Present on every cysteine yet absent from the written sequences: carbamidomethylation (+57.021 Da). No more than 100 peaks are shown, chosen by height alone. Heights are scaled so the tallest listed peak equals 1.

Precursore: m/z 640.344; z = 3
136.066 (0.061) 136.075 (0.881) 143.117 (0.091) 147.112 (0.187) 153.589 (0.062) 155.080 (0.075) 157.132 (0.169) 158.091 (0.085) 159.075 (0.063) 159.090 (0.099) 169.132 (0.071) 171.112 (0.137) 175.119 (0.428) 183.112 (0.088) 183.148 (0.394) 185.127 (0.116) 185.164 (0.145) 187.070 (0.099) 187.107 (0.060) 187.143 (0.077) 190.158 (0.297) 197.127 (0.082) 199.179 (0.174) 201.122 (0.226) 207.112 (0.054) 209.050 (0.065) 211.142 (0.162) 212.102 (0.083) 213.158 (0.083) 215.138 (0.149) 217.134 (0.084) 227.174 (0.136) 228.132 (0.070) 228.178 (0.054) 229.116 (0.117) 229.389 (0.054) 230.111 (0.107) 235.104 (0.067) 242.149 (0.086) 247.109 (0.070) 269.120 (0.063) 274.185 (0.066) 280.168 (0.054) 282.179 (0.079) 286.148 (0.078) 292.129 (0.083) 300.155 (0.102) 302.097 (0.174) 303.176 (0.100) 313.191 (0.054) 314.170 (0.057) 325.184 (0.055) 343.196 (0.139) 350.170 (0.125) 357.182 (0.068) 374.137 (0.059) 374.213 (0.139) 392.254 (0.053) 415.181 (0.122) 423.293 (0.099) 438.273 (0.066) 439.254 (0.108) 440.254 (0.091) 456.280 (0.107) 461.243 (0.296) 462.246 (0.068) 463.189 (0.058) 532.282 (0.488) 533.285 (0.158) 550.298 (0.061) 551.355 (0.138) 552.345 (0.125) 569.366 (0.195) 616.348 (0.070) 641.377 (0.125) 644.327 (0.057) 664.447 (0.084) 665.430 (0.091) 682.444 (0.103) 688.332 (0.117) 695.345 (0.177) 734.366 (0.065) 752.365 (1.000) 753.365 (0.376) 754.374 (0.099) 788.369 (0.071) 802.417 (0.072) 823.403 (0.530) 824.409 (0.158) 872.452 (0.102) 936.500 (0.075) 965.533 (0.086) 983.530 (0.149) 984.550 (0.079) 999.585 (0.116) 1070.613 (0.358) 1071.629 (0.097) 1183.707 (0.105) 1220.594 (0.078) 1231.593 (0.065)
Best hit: QTLLLLADDLAGYASAGAR, probability 99%
PTMs: none
Elemental formula: C84H139N23O28
Calculated monoisotopic mass: 1918.0160 Da
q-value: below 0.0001
From protein: Ribosomal protein L11 methyltransferase (prmA, A0A0K2G996)
Species: Nitrospira moscoviensis
Measured neutral mass: 1918.010 Da
Order not fixed by the main ion series: Q1-T2, A7-D9, G17-A18
Peak identities:
175.119: y1 +R
303.176: y3 +GA
374.213: y4 +A
461.243: y5 +S
532.282: y6 +A
695.345: y7 +Y
752.365: y8 +G
823.403: y9 +A
230.111: b2 +QT
343.196: b3 +L
456.280: b4 +L
569.366: b5 +L
682.444: b6 +L
983.530: b9 +ADD
158.091: y1-17
286.148: y3-17
212.102: b2-18
325.184: b3-18
438.273: b4-18
439.254: b4-17
551.355: b5-18
965.533: b9-18
157.132: int. LA-28
159.075: int. AS
185.127: int. LA
187.070: int. AD
187.143: int. TL-28
197.127: int. TL-18
199.179: int. LL-28
201.122: int. DL-28
207.112: int. YA-28
215.138: int. TL
227.174: int. LL
229.116: int. DL
235.104: int. YA
242.149: int. LAG
292.129: int. AGY
300.155: int. LAD
302.097: int. ADD
415.181: int. LADD
136.075: imm. Y
228.178: int. LL 13C
462.246: y5 13C
533.285: y6 13C
753.365: y8 13C
754.374: y8 13C2
824.409: y9 13C

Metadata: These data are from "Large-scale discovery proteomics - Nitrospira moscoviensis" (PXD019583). The sample analysed here came from Nitrospira moscoviensis. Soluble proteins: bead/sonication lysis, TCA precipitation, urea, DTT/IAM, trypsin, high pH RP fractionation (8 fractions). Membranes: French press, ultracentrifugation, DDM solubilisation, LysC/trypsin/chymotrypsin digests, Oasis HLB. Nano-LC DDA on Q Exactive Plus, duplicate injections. Experimental condition: run type: fraction series; strain: M-1; genome: NZ_CP011801.1; material: cells; medium: NOB mineral salts medium with nitrite; setting: membrane bioreactor, steady state; extract: soluble protein fraction, high pH reversed-phase fractionated; fraction: high pH fraction 6. Digestion of the proteins employed trypsin.